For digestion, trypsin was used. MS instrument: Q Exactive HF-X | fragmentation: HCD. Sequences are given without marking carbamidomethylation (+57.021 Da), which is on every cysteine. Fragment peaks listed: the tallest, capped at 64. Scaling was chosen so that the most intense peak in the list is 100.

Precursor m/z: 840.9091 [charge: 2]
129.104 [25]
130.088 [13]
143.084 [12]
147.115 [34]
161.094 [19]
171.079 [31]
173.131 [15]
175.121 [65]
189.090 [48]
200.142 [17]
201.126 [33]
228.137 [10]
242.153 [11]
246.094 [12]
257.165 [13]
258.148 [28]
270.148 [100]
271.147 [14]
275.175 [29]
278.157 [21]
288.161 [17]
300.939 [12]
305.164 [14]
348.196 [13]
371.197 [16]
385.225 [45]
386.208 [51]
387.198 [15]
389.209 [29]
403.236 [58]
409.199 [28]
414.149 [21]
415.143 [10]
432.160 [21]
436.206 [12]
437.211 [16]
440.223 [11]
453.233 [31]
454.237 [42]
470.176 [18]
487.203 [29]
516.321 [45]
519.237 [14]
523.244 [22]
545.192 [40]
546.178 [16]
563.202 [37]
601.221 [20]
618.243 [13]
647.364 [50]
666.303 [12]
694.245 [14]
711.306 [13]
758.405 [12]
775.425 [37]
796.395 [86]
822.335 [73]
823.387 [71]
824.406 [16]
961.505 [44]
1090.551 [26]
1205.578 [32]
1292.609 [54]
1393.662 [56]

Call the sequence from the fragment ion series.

At charge 2+, a precursor m/z of 840.9091 gives a neutral mass of 1679.804 Da.

y series, reading in from the C-terminus, initial value water plus a proton (19.018):
y1 147.115: +128.097 = K
y2 275.175: +128.060 = Q
y3 403.236: +128.061 = Q
y4 516.321: +113.085 = L/I
y5 647.364: +131.043 = M
y6 775.425: +128.061 = Q
y7 961.505: +186.080 = W
y8 1090.551: +129.046 = E
y9 1205.578: +115.027 = D
y10 1292.609: +87.031 = S
y11 1393.662: +101.053 = T
MH+ exceeds the last y ion by 287.15, corresponding to a gap that fits M + R (order open)

The b series goes from the N-terminus, and its starting value is a proton (1.007):
b2 189.090: +188.083 = a gap that fits S + T (order open)
b3 288.161: +99.071 = V
b4 389.209: +101.048 = T

Result: [188.083]VTSDEWQMLQQK, incomplete where a mass is shown. Each L may be isoleucine.

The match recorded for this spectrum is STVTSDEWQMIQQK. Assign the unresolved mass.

188.083 Da is ST, whose residues add up to 188.080.
Whole peptide: calculated 1679.782 Da, measured 1679.804.

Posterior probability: 0.99
Interpreted peaks:
147.12	y1
275.18	y2
403.24	y3
516.32	y4
647.36	y5
775.43	y6
961.51	y7
1090.55	y8
1205.58	y9
1292.61	y10
1393.66	y11
189.09	b2
288.16	b3
389.21	b4
129.10	y1-18
130.09	y1-17
257.17	y2-18
258.15	y2-17
385.23	y3-18
386.21	y3-17
758.41	y6-17
171.08	b2-18
270.15	b3-18
371.20	b4-18
161.09	a2
173.13	internal TV-28
201.13	internal TV
242.15	internal IQ